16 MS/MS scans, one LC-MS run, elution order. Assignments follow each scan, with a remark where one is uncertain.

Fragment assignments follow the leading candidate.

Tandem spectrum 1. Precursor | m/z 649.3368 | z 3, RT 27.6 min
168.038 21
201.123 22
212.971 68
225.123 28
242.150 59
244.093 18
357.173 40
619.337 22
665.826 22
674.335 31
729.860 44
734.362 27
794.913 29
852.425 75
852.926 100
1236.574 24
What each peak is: y5 619.34 | y6 734.36 | y12²⁺ 674.34 | y14²⁺ 794.91 | y15²⁺ 852.43 | b2 242.15 | b3 357.17 | y12-NH3²⁺ 665.83 | y13-NH3²⁺ 729.86 | b2-NH3 225.12 | int. QD 244.09 | y15²⁺ M+1 852.93
Matches:
1) LQDIQGEKDALDSEKQK via the M+1 peak	strong, 90%
Elemental formula: C81H137N23O32

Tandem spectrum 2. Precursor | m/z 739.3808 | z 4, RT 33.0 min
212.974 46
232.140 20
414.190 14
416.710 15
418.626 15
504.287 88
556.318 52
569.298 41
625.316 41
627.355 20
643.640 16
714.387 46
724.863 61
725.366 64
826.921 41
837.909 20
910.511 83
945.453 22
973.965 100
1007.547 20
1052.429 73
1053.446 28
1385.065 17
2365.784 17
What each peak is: y6 556.32 | y7 627.36 | y8 714.39 | y10 910.51 | y11²⁺ 504.29 | b5 569.30 | b12²⁺ 625.32 | b15²⁺ 724.86 | b17²⁺ 837.91 | b20²⁺ 945.45 | b21²⁺ 973.97 | b15²⁺ M+1 725.37
Matches:
1) LRSPDSRPAGPDGAAPEGGTGPPVSAPAAAAR via the M+1 peak	strong, 90%
Elemental formula: C124H201N41O43

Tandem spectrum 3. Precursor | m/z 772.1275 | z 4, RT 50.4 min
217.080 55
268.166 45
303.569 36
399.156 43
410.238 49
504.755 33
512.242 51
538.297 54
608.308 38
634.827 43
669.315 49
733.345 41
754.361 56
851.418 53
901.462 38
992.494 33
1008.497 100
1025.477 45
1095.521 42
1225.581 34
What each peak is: y6 669.32 | y9 1008.50 | y10 1095.52 | b2 217.08 | b8 754.36 | b9 851.42 | int. PVA 268.17 | int. PVAAA 410.24 | int. PVAAAQ 538.30
Matches:
1) SEPVAAAQPAGSPGETPAVAAESPELANYSSK via the M+2 peak	weak, 60%

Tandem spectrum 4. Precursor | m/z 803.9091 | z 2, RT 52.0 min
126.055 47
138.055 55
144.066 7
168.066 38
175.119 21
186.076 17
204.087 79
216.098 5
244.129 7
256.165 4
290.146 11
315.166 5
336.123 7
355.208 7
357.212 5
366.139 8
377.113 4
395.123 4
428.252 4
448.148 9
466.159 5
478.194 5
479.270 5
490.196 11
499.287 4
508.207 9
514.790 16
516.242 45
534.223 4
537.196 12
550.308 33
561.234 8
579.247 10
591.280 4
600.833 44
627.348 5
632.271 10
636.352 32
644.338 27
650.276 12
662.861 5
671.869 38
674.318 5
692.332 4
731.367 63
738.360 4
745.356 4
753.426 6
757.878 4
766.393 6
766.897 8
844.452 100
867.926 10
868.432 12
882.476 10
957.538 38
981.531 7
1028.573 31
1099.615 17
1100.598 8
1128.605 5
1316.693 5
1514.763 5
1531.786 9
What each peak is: y1 175.12 | y2 290.15 | y4 516.24 | y5 644.34 | y6 731.37 | y7 844.45 | y8 957.54 | y8²⁺ 479.27 | y9 1028.57 | y9²⁺ 514.79 | y10 1099.62 | y10²⁺ 550.31 | y11²⁺ 600.83 | y12²⁺ 636.35 | y13²⁺ 671.87 | b3 336.12 | b5 508.21 | b6 579.25 | b7 650.28 | y12-H2O²⁺ 627.35 | y13-H2O²⁺ 662.86 | y14-H2O²⁺ 738.36 | b5-H2O 490.20 | b6-H2O 561.23 | b7-H2O 632.27 | b8-H2O 745.36 | int. AAT 244.13 | int. AAI 256.17 | int. AATA 315.17 | int. TAAI 357.21 | int. C(+47.98)AAT 395.12
Matches:
1) LC(+47.98)AATAAILSKPEDR	strong, 90%
Elemental formula: C66H115N19O25S

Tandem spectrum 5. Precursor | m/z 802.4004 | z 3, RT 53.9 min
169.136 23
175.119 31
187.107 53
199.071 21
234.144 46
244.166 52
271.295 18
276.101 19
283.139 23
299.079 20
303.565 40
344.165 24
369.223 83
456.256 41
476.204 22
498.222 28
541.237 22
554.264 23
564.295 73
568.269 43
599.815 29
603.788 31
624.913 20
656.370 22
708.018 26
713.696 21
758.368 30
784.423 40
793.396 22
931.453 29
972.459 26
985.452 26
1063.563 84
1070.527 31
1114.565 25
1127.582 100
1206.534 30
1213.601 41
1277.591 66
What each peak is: y1 175.12 | y3 369.22 | y4 456.26 | y6 656.37 | y7 784.42 | y8 931.45 | y10 1127.58 | y10²⁺ 564.30 | b20²⁺ 1114.57 | a2 187.11 | int. PVM(+15.99) 344.17
Matches:
1) DVPRPMLMYATPVM(+15.99)QSLSPPR via the M+3 peak	strong, 85%
Elemental formula: C105H172N28O30S3

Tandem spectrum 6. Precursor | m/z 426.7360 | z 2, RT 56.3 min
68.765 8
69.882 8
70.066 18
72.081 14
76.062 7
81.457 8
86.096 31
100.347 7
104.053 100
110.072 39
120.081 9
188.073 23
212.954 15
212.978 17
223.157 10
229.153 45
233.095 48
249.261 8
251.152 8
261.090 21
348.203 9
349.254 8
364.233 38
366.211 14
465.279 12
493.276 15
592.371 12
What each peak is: y2 229.15 | y3 366.21 | y5 592.37 | b2 261.09 | y3-H2O 348.20 | a2 233.10 | int. LH-CO 223.16 | int. LH 251.15 | int. LLH 364.23 | int. ELLH 493.28 | imm P 70.07 | imm L/I 86.10 | imm M 104.05 | imm H 110.07
Matches:
1) MELLHPL	moderate, 80%

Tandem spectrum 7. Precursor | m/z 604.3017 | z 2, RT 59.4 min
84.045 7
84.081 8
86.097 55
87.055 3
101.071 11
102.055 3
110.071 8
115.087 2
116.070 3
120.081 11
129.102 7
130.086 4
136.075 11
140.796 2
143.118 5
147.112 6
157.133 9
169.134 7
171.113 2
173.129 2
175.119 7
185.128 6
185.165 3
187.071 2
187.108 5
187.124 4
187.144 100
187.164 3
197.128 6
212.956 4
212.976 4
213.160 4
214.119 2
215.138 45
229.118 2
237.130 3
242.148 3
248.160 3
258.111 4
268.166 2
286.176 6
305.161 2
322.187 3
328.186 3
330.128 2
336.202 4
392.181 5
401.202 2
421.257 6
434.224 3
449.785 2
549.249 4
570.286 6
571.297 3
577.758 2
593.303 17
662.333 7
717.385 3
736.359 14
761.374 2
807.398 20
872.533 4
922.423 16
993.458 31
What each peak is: y1 175.12 | y2 322.19 | y3 421.26 | y5 593.30 | y6 736.36 | y7 807.40 | y8 922.42 | y9 993.46 | b2 215.14 | b3 286.18 | b4 401.20 | y2-NH3 305.16 | b2-H2O 197.13 | b3-H2O 268.17 | a2 187.14 | int. LA-CO 157.13 | int. LA 185.13 | int. AD 187.07 | int. DAE(+14.02) 330.13 | imm L/I 86.10 | imm F 120.08
Matches:
1) TLADAE(+14.02)GDVFR	strong, 90%
Elemental formula: C52H82N14O19

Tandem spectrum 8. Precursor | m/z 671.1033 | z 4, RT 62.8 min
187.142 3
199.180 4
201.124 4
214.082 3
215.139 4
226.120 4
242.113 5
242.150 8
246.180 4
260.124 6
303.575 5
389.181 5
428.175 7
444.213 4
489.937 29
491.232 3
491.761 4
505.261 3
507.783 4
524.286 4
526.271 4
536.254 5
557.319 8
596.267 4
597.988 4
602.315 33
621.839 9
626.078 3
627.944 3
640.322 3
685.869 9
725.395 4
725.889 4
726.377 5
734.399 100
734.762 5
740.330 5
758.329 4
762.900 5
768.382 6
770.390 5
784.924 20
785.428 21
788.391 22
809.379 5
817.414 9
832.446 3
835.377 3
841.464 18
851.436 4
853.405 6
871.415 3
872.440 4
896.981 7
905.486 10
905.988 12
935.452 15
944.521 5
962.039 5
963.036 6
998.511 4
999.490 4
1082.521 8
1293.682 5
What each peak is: y4 444.21 | y9²⁺ 507.78 | y10²⁺ 557.32 | y11²⁺ 621.84 | y12²⁺ 685.87 | y13²⁺ 734.40 | y13³⁺ 489.94 | y14²⁺ 784.92 | y15²⁺ 841.46 | y16²⁺ 905.49 | y17²⁺ 962.04 | b9 758.33 | b10 871.42 | b11 999.49 | y13-H2O²⁺ 725.40 | y13-NH3²⁺ 725.89 | y15-H2O²⁺ 832.45 | y16-NH3²⁺ 896.98 | b3-H2O 214.08 | b9-H2O 740.33 | b10-H2O 853.41 | int. LT-CO 187.14 | int. VT 201.12 | int. LT 215.14 | int. PQ 226.12 | int. IQ 242.15 | int. PAGSD 428.18 | y14²⁺ M+1 785.43 | y16²⁺ M+1 905.99
Matches:
1) GSSPAGSDVIQLTPQEVTVTLRPGDR via the M+1 peak	strong, 90%
Elemental formula: C113H190N34O41

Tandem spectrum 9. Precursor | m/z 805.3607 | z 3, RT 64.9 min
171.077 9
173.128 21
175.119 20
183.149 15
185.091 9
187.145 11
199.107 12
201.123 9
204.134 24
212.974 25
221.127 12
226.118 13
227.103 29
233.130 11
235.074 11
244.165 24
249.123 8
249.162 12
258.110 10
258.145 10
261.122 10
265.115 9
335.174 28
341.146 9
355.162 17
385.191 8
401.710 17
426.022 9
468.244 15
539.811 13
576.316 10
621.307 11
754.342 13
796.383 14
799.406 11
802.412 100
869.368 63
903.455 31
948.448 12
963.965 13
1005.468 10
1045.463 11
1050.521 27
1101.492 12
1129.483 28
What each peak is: y2 204.13 | y3 335.17 | y5 576.32 | y7 802.41 | y7²⁺ 401.71 | y8 903.46 | y9 1050.52 | b6 754.34 | b7 869.37 | b9 1129.48 | a9 1101.49 | int. TP 199.11 | int. FT-CO 221.13 | int. PE 227.10 | int. PY-CO 233.13 | int. SM(+15.99) 235.07 | int. FT 249.12 | int. EQ 258.11 | int. PY 261.12 | int. PEQ 355.16 | int. PEQI 468.24
Matches:
1) KYEEGFDPYSM(+15.99)FTPEQIMGK via the M+1 peak	strong, 90%
Elemental formula: C109H157N23O35S2

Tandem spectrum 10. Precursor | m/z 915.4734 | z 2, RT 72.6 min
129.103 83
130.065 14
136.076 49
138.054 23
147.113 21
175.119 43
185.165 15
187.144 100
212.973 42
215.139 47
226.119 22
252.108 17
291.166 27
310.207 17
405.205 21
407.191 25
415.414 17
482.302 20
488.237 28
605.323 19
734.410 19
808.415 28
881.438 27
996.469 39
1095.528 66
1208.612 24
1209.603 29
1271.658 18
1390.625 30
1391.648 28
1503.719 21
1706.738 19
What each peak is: y1 147.11 | y3 291.17 | y4 405.21 | y6 605.32 | y8 881.44 | y9 996.47 | y10 1095.53 | y11 1208.61 | b2 215.14 | b6 734.41 | y1-H2O 129.10 | a2 187.14 | int. YDK 407.19 | imm Y 136.08
Matches:
1) TIYDKLVDEFSLNSGK via the M+1 peak	very strong, 99%
Elemental formula: C82H129N19O28

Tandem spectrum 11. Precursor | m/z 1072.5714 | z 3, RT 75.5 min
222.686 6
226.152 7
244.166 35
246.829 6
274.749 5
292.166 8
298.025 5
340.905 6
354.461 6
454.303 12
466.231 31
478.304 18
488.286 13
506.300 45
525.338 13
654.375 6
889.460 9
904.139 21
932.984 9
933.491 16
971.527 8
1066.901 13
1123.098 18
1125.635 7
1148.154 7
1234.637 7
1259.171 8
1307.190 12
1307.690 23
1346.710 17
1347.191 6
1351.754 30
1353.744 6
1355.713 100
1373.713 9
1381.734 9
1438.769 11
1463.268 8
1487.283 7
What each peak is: none
Matches: none found

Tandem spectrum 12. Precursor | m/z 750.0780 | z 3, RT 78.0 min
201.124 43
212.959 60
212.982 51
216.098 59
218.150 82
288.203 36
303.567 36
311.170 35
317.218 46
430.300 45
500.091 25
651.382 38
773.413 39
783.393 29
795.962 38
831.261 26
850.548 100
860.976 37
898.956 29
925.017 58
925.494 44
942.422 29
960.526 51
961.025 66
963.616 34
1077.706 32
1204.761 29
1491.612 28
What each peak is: y2 218.15 | y3 317.22 | y4 430.30 | y8 850.55 | y11 1204.76 | y14²⁺ 795.96 | y16²⁺ 925.02 | y17²⁺ 960.53 | b2 201.12 | b3-H2O 311.17 | int. SQ 216.10 | y17²⁺ M+1 961.03
Matches:
1) ISQAEEE(+14.02)DQQLLGHLLLVAK	moderate, 65%
2) ISQAE(+14.02)EEDQQLLGHLLLVAK	very weak, 5%
3) ISQAEE(+14.02)EDQQLLGHLLLVAK	very weak, 5%
4) ISQAEEED(+14.02)QQLLGHLLLVAK	very weak, 5%

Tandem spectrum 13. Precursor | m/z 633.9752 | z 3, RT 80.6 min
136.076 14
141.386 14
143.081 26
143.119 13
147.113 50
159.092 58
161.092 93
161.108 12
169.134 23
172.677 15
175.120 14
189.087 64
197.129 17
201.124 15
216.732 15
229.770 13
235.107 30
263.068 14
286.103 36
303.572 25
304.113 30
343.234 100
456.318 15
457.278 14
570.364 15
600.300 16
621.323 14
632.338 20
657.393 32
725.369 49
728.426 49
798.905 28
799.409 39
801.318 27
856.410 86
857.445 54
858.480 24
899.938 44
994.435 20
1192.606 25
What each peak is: y1 147.11 | y3 343.23 | y4 456.32 | y5 570.36 | y6 657.39 | y7 728.43 | y11 1192.61 | y12²⁺ 632.34 | y13²⁺ 725.37 | y14²⁺ 798.91 | y15²⁺ 856.41 | y16²⁺ 899.94 | b2 189.09 | b3 304.11 | b3-H2O 286.10 | a2 161.09 | int. AA 143.08 | int. PV-CO 169.13 | int. PV 197.13 | imm W 159.09 | y14²⁺ M+1 799.41
Matches:
1) TSDFWAALEEASNLPVK plus a sodium ion in place of a proton (+21.982 Da), site not determined	strong, 90%

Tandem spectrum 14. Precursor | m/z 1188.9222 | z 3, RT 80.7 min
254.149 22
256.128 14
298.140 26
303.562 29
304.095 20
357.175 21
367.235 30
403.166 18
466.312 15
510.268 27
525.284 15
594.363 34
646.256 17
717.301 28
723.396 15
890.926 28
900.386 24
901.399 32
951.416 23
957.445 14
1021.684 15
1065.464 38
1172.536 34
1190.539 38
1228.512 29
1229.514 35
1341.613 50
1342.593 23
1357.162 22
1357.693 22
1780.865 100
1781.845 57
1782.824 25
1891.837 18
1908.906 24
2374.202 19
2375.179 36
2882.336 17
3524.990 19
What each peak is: y4 510.27 | y8 1065.46 | y9 1228.51 | y10 1341.61 | y15 1780.87 | y15²⁺ 890.93 | y16 1908.91 | y21 2374.20 | b2 304.10 | b3 403.17 | b11 1190.54 | y24-NH3²⁺ 1357.16 | b6-H2O 646.26 | b7-H2O 717.30 | b11-H2O 1172.54 | int. PVG 254.15 | int. PAS 256.13 | int. VQE 357.18 | int. PVGL 367.24 | int. PVGLVQ 594.36 | y9 M+1 1229.51
Matches:
1) EC(+71.04)VGFGAVQEVPVGLVQPASAILYDYYNPEHK via the M+1 peak	strong, 90%
Elemental formula: C163H243N39O49S

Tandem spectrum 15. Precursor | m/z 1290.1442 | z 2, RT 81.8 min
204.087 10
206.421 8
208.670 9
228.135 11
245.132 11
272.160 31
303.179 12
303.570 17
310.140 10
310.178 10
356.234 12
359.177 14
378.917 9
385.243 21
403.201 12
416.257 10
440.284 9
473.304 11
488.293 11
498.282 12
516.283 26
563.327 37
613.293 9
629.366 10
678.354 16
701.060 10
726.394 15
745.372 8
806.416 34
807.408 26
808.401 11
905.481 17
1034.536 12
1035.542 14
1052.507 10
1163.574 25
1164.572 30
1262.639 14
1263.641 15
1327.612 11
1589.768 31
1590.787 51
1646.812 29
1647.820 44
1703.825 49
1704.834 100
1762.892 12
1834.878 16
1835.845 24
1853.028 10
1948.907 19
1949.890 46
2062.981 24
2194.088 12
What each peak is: y2 303.18 | y3 416.26 | y4 563.33 | y5 678.35 | y6 806.42 | y7 905.48 | y8 1034.54 | y9 1163.57 | y10 1262.64 | y13 1589.77 | y14 1646.81 | y15 1703.83 | y16 1834.88 | y17 1948.91 | b3 272.16 | b4 385.24 | b5 516.28 | b6 629.37 | b5-H2O 498.28 | b7-NH3 726.39 | a5 488.29 | int. LN 228.14 | int. LM 245.13 | int. MLN 359.18 | y8 M+1 1035.54 | y9 M+1 1164.57 | y10 M+1 1263.64 | y14 M+1 1647.82 | y15 M+1 1704.83
Matches:
1) TGILMLNMGGPETVEEVQDFLQR via the M+2 peak	strong, 85%
2) TGILMLN(+0.98)MGGPETVEEVQDFLQR via the M+1 peak	very weak, 15%
Elemental formula: C111H181N29O37S2

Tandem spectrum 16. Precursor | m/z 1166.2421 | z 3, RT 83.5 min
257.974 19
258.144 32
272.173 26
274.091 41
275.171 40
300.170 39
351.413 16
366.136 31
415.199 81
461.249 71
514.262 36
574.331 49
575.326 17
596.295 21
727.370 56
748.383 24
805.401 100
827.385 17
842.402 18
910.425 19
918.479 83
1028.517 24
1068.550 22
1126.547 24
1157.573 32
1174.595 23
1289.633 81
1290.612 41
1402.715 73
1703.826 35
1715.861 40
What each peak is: y2 275.17 | y3 461.25 | y4 574.33 | y5 748.38 | y6 805.40 | y7 918.48 | y9 1174.60 | y10 1289.63 | y11 1402.72 | b2 300.17 | b3 415.20 | b4 514.26 | b6 727.37 | y2-NH3 258.14 | y9-NH3 1157.57 | b8-H2O 910.43 | a2 272.17
Matches:
1) IWDVNVNSVVNTFTM(+15.99)GSNVLDQQLGC(+71.04)LWQK via the M+1 peak	moderate, 65%
2) IWDVNVN(+0.98)SVVNTFTM(+15.99)GSNVLDQQLGC(+71.04)LWQK	very weak, 20%

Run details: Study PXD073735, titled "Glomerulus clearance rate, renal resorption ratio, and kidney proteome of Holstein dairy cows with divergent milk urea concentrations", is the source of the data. The sample derives from Bos taurus. Kidney cortex and medulla powder was lysed, separated by SDS-PAGE, and each lane cut into 10 slices for in-gel trypsin digestion. Peptides were run on EASY-nLC 1200 C18 nanoLC with a Q Exactive HF Orbitrap; slice data merged per animal. Experimental condition: strain: German Holstein; material: kidney cortex and medulla; medium: total mixed ration, 15% crude protein. enzyme=trypsin. MS/MS acquired on Q Exactive HF.